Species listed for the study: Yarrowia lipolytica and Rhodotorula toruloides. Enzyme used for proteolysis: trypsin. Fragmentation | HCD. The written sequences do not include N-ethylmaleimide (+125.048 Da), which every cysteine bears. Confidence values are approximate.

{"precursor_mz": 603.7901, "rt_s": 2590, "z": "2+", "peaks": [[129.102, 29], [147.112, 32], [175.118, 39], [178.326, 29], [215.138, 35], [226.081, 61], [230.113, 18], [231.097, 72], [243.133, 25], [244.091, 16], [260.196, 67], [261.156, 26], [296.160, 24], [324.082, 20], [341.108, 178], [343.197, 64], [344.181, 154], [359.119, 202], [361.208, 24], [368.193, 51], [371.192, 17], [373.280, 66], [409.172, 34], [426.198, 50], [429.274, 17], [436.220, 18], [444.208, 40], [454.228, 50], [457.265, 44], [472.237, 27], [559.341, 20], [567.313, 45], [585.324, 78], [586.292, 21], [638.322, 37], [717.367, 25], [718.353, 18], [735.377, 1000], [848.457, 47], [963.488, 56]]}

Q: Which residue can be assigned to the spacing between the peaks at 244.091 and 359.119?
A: The two peaks differ by 115.028; this matches aspartate (D), residue mass 115.027.

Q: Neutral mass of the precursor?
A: Evaluating 2 × (m/z − 1.00728) gives 1205.566 Da.

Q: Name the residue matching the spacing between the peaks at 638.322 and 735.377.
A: The difference is 97.055, which corresponds to proline (P), residue mass 97.053.

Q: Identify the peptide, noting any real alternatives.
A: ENDIPSTAGFR, near certain, 99%

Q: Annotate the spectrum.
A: 175.118 y1, 226.081 b2-H2O, 230.113 internal-TAG, 244.091 b2, 341.108 b3-H2O, 359.119 b3, 368.193 y7^2+, 638.322 y6, 717.367 y7-H2O, 718.353 y7-NH3, 735.377 y7, 848.457 y8, 963.488 y9

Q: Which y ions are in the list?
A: y1, y6, y7, y8 and y9.

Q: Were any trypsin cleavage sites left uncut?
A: None.

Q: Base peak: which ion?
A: What appears at m/z 735.377 is y7, namely the last 7 residues (PSTAGFR), charge 1+.

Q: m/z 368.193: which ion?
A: m/z 368.193, ion y7^2+, the last 7 residues (PSTAGFR), charge 2+.